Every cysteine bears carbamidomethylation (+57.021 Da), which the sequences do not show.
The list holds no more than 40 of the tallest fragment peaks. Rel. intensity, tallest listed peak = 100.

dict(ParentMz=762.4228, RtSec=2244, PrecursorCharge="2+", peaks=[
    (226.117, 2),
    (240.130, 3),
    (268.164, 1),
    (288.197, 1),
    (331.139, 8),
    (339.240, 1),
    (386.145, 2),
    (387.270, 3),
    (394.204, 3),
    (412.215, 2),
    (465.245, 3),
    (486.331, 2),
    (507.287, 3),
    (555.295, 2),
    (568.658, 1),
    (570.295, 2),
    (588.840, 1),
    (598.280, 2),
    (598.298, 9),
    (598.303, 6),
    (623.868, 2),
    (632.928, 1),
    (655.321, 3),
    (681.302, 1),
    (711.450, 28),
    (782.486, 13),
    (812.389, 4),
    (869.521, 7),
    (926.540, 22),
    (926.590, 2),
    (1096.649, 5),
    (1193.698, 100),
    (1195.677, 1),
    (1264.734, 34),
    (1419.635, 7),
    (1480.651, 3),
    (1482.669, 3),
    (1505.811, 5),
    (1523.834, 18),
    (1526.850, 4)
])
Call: VCAPGLGSAPGAVVLR, very high
Theoretical neutral mass: 1522.8290 Da
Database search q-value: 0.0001
Source protein: Gluconate kinase (CCNA_00968, A0A0H3C6T3)
Residues: 345-360
Order not fixed by the main ion series: V1-C2, G5-L6, P10-V13, V14-R16
Peak labels: y3 = 387.270; y7 = 711.450; y8 = 782.486; y9 = 869.521; y10 = 926.540; y12 = 1096.649; y13 = 1193.698; y14 = 1264.734; b3 = 331.139; b6 = 598.303; b7 = 655.321; y13-NH3²⁺ = 588.840; y14-H2O²⁺ = 623.868; parent = 1523.834; int. APG = 226.117; int. PGL = 268.164; int. CAPG = 386.145; int. PGLGS = 412.215

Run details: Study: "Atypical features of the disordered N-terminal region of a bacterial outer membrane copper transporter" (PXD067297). Sample organism: Caulobacter vibrioides NA1000. Digestion: trypsin. Instrument used: timsTOF Pro.